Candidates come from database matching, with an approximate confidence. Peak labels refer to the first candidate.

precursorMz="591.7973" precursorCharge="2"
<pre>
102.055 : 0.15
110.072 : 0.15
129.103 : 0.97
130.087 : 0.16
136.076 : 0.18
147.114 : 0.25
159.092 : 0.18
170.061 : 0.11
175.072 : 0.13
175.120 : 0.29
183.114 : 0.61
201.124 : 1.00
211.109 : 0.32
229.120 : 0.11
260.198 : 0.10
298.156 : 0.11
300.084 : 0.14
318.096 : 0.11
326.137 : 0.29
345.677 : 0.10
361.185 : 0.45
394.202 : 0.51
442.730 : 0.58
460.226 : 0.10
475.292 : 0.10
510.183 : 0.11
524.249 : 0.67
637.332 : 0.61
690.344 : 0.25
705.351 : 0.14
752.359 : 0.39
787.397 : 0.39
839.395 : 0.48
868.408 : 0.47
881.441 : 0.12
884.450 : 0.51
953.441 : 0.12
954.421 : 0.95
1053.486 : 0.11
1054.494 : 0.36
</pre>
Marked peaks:
y1-H2O: 129.103
y7: 868.408
y8: 1054.494
y1: 147.114
Imm-W: 159.092
Imm-Y: 136.076
y1-NH3: 130.087
y6: 705.351
b2-NH3: 298.156
y2: 260.198
y4: 475.292
Ranking: {"KWYDDSQIK": "99%"}
Modified residues: none
Theoretical neutral mass: 1181.5717 Da
Error: +7.1 ppm
Explained intensity: 23%
Backbone bonds with an ion: 6 of 8
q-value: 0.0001
Protein: Altered inheritance of mitochondria protein 46, mitochondrial (AIM46, P38885)
Protein positions: 60-68
Precursor neutral mass: 1181.580 Da
Residues the ladder does not order: S6-Q7

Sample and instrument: The sample analysed here came from Saccharomyces cerevisiae. The sample: material: mitochondria; genotype: fmp40 deletion; method: Orbitrap Exploris 480, DDA positive mode. The proteins underwent trypsin digestion. Fragmentation used: HCD.